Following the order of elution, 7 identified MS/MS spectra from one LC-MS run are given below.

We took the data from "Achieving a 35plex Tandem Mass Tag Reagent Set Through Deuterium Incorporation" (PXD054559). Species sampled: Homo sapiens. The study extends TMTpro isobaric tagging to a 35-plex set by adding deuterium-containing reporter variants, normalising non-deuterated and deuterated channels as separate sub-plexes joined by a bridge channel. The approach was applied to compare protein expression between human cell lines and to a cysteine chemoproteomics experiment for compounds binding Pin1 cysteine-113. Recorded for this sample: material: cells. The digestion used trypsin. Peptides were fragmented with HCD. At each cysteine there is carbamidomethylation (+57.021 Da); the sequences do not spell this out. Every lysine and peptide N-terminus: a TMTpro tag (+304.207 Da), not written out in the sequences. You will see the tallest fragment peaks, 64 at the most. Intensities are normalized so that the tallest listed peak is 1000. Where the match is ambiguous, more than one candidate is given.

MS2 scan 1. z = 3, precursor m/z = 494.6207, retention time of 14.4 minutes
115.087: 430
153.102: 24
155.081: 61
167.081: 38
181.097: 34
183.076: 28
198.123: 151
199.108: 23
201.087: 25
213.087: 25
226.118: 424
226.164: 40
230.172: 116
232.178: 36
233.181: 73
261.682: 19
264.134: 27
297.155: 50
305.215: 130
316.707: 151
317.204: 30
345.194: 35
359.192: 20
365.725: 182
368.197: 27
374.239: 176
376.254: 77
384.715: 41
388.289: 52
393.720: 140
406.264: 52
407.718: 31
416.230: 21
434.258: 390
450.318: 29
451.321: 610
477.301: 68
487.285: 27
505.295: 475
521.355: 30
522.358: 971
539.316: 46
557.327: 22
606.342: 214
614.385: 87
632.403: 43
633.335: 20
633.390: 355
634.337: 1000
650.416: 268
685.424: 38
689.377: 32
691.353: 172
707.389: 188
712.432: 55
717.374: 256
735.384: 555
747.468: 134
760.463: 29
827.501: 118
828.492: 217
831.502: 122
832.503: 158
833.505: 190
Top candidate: EAETPQAK
Certainty: 0.99
Theoretical neutral mass: 1480.8383 Da
Share of listed intensity explained: 71%
Labelled peaks: 181.097 [internal TP-H2O] | 183.076 [internal AE-H2O] | 198.123 [internal PQ-CO] | 199.108 [internal TP] | 201.087 [internal AE] | 226.118 [internal PQ] | 226.164 [y1^2+] | 261.682 [y2^2+] | 297.155 [internal PQA] | 305.215 [cleaved tag] | 365.725 [y4-NH3^2+] | 374.239 [y4^2+] | 406.264 [a1] | 434.258 [b1] | 451.321 [y1] | 477.301 [a2] | 487.285 [b2-H2O] | 505.295 [b2] | 522.358 [y2] | 606.342 [a3] | 632.403 [y3-H2O] | 633.390 [y3-NH3] | 634.337 [b3] | 650.416 [y3] | 707.389 [a4] | 717.374 [b4-H2O] | 735.384 [b4] | 747.468 [y4]

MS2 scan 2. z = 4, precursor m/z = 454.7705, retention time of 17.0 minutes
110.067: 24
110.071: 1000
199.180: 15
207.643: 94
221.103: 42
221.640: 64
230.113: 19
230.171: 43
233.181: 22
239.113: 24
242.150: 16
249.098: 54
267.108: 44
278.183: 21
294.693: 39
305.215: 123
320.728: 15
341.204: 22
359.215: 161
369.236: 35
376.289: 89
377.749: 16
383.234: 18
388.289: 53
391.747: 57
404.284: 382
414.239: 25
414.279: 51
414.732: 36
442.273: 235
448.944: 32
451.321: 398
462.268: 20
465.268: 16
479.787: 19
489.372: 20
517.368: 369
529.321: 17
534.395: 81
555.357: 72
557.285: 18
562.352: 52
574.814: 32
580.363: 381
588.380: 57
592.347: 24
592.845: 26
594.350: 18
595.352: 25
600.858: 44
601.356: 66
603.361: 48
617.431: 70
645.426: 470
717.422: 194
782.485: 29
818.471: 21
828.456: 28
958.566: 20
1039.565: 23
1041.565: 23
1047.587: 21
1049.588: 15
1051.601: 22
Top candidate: HLITTQTEHK
Certainty: 0.99
Theoretical neutral mass: 1815.0500 Da
Share of listed intensity explained: 47%
Labelled peaks: 110.071 [imm. H] | 221.640 [b1^2+] | 230.113 [internal TQ] | 239.113 [internal EH-CO] | 249.098 [internal EH-H2O] | 267.108 [internal EH] | 278.183 [b2^2+] | 294.693 [y2^2+] | 305.215 [cleaved tag] | 359.215 [y3^2+] | 414.279 [a1] | 442.273 [b1] | 451.321 [y1] | 555.357 [b2] | 574.814 [y7^2+] | 588.380 [y2] | 717.422 [y3] | 818.471 [y4]

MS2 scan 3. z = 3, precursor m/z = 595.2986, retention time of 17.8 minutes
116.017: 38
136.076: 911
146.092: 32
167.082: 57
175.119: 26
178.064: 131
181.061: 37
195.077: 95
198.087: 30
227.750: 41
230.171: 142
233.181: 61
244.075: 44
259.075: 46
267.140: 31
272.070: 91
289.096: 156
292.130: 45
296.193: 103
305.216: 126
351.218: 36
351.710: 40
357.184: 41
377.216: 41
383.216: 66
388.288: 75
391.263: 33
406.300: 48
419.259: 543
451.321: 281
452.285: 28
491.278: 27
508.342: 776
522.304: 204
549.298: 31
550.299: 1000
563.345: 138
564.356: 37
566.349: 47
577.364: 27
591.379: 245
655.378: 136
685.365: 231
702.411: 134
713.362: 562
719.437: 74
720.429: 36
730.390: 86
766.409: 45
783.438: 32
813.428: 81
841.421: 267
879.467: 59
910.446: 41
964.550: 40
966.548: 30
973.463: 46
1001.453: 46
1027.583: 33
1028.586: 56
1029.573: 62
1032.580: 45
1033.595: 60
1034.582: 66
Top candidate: NMYQCQM[Oxidation]GK
Certainty: 0.99
Theoretical neutral mass: 1782.8712 Da
Share of listed intensity explained: 71%
Labelled peaks: 136.076 [imm. Y] | 289.096 [internal QC] | 292.130 [internal YQ] | 305.216 [cleaved tag] | 391.263 [a1] | 419.259 [b1] | 451.321 [y1] | 508.342 [y2] | 522.304 [a2] | 550.299 [b2] | 591.379 [y3-CH4SO] | 655.378 [y3] | 685.365 [a3] | 713.362 [b3] | 719.437 [y4-CH4SO] | 766.409 [y4-NH3] | 783.438 [y4] | 813.428 [a4] | 841.421 [b4] | 879.467 [y5-CH4SO] | 973.463 [a5] | 1001.453 [b5]

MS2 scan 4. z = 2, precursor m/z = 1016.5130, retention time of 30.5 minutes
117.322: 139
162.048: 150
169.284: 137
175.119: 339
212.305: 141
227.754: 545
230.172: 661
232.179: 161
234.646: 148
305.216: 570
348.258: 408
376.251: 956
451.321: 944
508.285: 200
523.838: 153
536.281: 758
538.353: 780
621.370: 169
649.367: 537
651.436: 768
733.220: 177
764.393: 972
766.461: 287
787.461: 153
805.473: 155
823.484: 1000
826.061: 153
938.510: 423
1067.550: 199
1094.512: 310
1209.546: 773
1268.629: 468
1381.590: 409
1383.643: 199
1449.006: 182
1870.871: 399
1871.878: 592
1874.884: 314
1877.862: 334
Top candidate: ACIDSNEDGDLSK
Certainty: 0.99
Theoretical neutral mass: 2031.0076 Da
Share of listed intensity explained: 70%
Labelled peaks: 305.216 [cleaved tag] | 348.258 [a1] | 376.251 [b1] | 451.321 [y1] | 508.285 [a2] | 536.281 [b2] | 538.353 [y2] | 621.370 [a3] | 649.367 [b3] | 651.436 [y3] | 764.393 [b4] | 766.461 [y4] | 805.473 [y5-H2O] | 823.484 [y5] | 938.510 [y6] | 1067.550 [y7] | 1094.512 [b7] | 1209.546 [b8] | 1268.629 [y9] | 1381.590 [b10] | 1383.643 [y10]

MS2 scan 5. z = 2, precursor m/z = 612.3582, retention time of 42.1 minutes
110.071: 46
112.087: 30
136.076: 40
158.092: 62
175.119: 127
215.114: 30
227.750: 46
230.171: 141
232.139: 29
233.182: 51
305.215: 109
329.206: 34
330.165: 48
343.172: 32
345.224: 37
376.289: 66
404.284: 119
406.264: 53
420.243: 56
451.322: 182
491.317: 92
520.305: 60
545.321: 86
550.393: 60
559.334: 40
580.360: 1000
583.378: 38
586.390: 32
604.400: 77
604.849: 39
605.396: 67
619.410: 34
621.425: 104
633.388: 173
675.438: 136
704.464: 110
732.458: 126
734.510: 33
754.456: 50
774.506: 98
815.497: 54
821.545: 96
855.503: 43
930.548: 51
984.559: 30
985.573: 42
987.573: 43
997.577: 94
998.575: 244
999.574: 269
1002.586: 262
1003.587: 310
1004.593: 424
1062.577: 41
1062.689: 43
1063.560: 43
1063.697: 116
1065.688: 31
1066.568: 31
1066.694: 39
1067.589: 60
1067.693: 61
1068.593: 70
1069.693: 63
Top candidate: TGGIVM[Oxidation]LGR
Certainty: 0.90
Theoretical neutral mass: 1222.7028 Da
Share of listed intensity explained: 33%
Labelled peaks: 112.087 [imm. R-NH3] | 158.092 [y1-NH3] | 175.119 [y1] | 215.114 [y2-NH3] | 232.139 [y2] | 305.215 [cleaved tag] | 345.224 [y3] | 406.264 [b1] | 520.305 [b3] | 580.360 [p-CH4SO^2+] | 605.396 [a4] | 633.388 [b4] | 704.464 [a5] | 732.458 [b5] | 754.456 [y8-CH4SO] | 815.497 [b6-CH4SO]

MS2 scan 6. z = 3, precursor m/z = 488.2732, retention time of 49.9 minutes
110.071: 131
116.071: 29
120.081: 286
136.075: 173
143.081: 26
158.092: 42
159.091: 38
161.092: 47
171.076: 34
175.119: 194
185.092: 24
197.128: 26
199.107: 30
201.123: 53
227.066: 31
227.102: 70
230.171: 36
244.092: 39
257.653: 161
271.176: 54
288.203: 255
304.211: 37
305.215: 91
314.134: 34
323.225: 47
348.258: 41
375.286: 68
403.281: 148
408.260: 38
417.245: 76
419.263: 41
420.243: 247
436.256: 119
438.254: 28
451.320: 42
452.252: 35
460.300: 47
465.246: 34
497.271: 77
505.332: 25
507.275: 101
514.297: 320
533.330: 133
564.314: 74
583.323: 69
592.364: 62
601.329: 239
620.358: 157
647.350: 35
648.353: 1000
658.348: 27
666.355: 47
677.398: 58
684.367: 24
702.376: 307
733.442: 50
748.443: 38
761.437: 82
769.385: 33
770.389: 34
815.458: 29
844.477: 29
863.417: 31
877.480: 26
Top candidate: DLDITSPELR
Certainty: 0.99
Theoretical neutral mass: 1461.8000 Da
Share of listed intensity explained: 63%
Labelled peaks: 158.092 [y1-NH3] | 175.119 [y1] | 185.092 [internal SP] | 199.107 [internal PE-CO] | 227.102 [internal PE] | 257.653 [y4^2+] | 271.176 [y2-NH3] | 288.203 [y2] | 305.215 [cleaved tag] | 314.134 [internal SPE] | 417.245 [y3] | 420.243 [b1] | 497.271 [y4-NH3] | 505.332 [a2] | 514.297 [y4] | 533.330 [b2] | 583.323 [y5-H2O] | 601.329 [y5] | 620.358 [a3] | 648.353 [b3] | 684.367 [y6-H2O] | 702.376 [y6] | 733.442 [a4] | 761.437 [b4] | 815.458 [y7] | 844.477 [b5-H2O]

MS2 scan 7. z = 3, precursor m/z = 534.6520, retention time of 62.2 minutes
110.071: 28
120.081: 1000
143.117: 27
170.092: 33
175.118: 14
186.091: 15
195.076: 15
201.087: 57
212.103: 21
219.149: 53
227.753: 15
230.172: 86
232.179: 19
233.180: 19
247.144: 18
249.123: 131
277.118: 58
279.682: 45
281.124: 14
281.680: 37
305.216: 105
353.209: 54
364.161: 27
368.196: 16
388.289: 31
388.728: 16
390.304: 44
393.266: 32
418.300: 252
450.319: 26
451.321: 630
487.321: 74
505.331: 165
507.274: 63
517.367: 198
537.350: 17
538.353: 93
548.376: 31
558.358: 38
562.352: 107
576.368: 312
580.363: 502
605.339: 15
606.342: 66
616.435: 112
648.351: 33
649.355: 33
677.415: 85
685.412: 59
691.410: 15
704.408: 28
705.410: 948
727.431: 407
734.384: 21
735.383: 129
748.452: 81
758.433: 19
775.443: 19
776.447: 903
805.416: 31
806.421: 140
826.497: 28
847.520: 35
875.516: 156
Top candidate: LSAEAVFEK
Certainty: 0.99
Theoretical neutral mass: 1600.9322 Da
Share of listed intensity explained: 79%
Labelled peaks: 120.081 [imm. F] | 201.087 [internal AE] | 219.149 [internal VF-CO] | 247.144 [internal VF] | 249.123 [internal FE-CO] | 277.118 [internal FE] | 281.680 [y2-H2O^2+] | 305.216 [cleaved tag] | 390.304 [a1] | 418.300 [b1] | 451.321 [y1] | 487.321 [b2-H2O] | 505.331 [b2] | 548.376 [a3] | 558.358 [b3-H2O] | 562.352 [y2-H2O] | 576.368 [b3] | 580.363 [y2] | 677.415 [a4] | 705.410 [b4] | 727.431 [y3] | 748.452 [a5] | 758.433 [b5-H2O] | 776.447 [b5] | 826.497 [y4] | 847.520 [a6] | 875.516 [b6]